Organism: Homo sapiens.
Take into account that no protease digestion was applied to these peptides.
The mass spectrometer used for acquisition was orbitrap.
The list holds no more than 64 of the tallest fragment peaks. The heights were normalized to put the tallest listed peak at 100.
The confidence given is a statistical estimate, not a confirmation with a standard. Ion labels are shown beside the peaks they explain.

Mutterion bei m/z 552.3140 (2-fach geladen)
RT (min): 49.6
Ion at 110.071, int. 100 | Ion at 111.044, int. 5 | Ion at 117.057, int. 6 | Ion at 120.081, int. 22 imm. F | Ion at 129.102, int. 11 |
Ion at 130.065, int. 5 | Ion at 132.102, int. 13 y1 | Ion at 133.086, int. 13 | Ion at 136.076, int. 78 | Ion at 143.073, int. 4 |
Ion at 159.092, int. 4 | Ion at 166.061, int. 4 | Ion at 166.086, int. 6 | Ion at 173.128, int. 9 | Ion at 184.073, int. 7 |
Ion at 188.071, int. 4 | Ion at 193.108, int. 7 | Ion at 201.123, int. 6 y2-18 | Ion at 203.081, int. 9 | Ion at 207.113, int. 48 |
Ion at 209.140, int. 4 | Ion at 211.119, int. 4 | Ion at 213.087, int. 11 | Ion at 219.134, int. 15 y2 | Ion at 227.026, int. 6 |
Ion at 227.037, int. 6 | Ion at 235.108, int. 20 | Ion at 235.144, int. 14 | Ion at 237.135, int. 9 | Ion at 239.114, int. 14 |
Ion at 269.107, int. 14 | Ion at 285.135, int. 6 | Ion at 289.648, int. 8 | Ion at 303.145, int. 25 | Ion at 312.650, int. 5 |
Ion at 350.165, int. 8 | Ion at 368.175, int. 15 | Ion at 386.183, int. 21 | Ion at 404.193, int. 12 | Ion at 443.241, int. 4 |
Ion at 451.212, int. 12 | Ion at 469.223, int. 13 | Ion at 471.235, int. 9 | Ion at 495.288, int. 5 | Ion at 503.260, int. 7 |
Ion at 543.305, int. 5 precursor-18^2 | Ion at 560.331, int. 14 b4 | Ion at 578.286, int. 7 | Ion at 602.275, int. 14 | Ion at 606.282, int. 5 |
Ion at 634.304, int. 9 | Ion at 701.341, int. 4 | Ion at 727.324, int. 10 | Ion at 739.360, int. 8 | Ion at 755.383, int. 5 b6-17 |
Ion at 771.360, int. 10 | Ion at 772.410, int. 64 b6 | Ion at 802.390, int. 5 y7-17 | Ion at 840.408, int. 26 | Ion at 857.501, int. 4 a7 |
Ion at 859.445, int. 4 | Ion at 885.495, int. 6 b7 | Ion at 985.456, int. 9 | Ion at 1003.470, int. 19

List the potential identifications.
KRFQPDLSL [almost certain]
Probable co-eluting peptide: AYVHMVTHF, charge 2, m/z 552.77; its peaks: 166.086 is y1 | 235.108 is b2 | 303.145 is y2 | 404.193 is y3 | 471.235 is b4 | 503.260 is y4 | 602.275 is b5 | 634.304 is y5 | 701.341 is b6 | 771.360 is y6